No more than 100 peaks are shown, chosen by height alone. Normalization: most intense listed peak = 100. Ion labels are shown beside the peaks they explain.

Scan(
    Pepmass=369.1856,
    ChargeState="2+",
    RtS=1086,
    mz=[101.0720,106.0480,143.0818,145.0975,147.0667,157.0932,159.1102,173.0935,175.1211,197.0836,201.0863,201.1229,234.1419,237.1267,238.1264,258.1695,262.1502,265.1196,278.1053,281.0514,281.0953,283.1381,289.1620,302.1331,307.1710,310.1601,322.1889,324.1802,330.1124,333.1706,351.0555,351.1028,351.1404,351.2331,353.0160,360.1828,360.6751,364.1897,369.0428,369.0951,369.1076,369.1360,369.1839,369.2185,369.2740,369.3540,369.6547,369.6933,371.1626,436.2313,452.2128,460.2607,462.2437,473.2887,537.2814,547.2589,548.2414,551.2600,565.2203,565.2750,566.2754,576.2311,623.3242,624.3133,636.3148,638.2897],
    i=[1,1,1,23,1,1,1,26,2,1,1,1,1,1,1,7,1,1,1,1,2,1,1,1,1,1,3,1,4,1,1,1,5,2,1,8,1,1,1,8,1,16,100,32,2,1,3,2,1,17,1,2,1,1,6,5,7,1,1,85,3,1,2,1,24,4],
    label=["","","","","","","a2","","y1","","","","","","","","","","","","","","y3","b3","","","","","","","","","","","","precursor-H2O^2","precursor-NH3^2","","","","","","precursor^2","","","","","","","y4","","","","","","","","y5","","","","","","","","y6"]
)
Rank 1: VSDFGGR (fairly high)
Theoretical neutral mass: 736.3504 Da | Mass error: +8.5 ppm | Explained intensity: 32% | Bonds covered: 5 of 6 | Protein match: Replication protein A 70 kDa DNA-binding subunit (RPA1, P27694) | Protein positions: 383-389 | Taxon: Homo sapiens | Residues whose order the peaks leave open: none

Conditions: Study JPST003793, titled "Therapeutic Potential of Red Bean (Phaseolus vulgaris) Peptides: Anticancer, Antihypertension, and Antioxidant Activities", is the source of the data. The sample analysed here came from Homo sapiens. Protein digestion was performed with trypsin.